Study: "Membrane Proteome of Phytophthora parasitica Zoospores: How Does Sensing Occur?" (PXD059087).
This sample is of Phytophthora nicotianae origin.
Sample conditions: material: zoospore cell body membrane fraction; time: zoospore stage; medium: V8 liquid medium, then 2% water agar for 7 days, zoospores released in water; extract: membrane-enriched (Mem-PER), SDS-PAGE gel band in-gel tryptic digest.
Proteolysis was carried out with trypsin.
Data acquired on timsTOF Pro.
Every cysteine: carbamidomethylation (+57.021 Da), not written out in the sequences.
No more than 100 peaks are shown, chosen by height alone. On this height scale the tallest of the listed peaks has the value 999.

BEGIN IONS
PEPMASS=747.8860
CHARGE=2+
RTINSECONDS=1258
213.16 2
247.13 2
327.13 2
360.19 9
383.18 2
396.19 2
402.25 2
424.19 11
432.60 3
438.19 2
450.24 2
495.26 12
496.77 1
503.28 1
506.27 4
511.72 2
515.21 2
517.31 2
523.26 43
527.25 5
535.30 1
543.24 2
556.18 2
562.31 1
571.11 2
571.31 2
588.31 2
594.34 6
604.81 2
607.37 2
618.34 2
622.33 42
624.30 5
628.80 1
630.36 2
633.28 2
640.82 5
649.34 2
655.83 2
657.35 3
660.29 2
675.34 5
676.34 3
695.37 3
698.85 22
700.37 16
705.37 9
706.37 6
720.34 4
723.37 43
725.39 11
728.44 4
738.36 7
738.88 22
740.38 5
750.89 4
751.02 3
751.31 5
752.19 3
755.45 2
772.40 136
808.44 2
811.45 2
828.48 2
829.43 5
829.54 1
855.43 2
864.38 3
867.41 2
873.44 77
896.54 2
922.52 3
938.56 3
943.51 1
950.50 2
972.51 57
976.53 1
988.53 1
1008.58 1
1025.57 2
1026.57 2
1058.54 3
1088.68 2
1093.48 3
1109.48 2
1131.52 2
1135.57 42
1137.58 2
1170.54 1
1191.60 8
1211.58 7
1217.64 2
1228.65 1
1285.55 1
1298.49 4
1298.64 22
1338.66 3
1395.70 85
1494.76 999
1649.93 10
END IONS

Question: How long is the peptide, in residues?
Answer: Peptide length = 13 residues.

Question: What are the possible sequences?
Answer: VPYYVTPGSEQVR
Match confidence: very strong

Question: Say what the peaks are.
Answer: [(402.25, "y3"), (675.34, "y6"), (772.40, "y7"), (873.44, "y8"), (972.51, "y9"), (1135.57, "y10"), (1298.64, "y11"), (1395.70, "y12"), (360.19, "b3"), (523.26, "b4"), (622.33, "b5"), (723.37, "b6"), (855.43, "y8-H2O"), (640.82, "y11-H2O 2+"), (705.37, "b6-H2O"), (495.26, "a4"), (594.34, "a5"), (738.88, "p-H2O 2+"), (1494.76, "p"), (424.19, "PYY internal"), (527.25, "YYVT internal"), (624.30, "PYYVT internal"), (676.34, "y6 iso1"), (706.37, "b6-H2O iso1")]